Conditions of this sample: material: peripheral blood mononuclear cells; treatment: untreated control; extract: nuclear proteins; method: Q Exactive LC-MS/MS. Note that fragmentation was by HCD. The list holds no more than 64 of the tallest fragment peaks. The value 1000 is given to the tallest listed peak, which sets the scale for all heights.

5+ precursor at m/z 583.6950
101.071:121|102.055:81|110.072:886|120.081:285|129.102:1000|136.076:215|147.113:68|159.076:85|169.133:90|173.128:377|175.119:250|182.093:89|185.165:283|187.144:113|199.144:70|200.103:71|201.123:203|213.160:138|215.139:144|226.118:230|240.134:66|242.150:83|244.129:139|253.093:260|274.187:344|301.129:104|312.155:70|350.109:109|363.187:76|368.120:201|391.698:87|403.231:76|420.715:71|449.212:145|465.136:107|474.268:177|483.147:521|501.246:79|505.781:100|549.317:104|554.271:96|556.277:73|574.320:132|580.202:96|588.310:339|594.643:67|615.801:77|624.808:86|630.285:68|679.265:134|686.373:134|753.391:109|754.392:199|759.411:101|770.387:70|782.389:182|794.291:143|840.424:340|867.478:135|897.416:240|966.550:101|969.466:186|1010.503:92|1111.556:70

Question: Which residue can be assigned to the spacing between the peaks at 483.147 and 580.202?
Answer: Taking the difference yields 97.055, in agreement with proline (P), residue mass 97.053.

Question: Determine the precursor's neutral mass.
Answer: The calculation (m/z − 1.00728) × 5 returns 2913.439 Da.

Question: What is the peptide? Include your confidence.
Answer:
- DDHDPVDKIVLQKYHTIN[Deamidated]GHNAEVR	high

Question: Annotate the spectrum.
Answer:
ion	m/z
imm(H)	110.07
b4	483.15
y2	274.19
y5	588.31
int IV-CO	185.17
int DH	253.09
y1	175.12
y8	897.42
imm(Y)	136.08
b3	368.12
y7	782.39
y4	474.27
y8++	449.21
int TI	215.14
b7	794.29
int DK	244.13
int IV	213.16
b6	679.27
imm(Q)	101.07
int TI-CO	187.14
b3-H2O	350.11
b4-H2O	465.14
int YH	301.13
b5	580.20
y9	1010.50
y7++	391.70
y11++	624.81
int LQ	242.15
imm(E)	102.06
b11-NH3++	615.80
y3	403.23
y6++	363.19
y10++	556.28
y13++	770.39
int DPV	312.16
y10	1111.56

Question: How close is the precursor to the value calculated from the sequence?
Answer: Theory gives m/z 583.6947; the error is then +0.6 ppm.

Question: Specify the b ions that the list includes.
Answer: b3, b4, b5, b6 and b7.

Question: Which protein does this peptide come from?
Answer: Heterogeneous nuclear ribonucleoproteins A2/B1 (HNRNPA2B1, P22626), residues 161 to 185.

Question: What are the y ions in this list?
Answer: y1, y2, y3, y4, y5, y6, y7, y8, y9, y10, y11 and y13.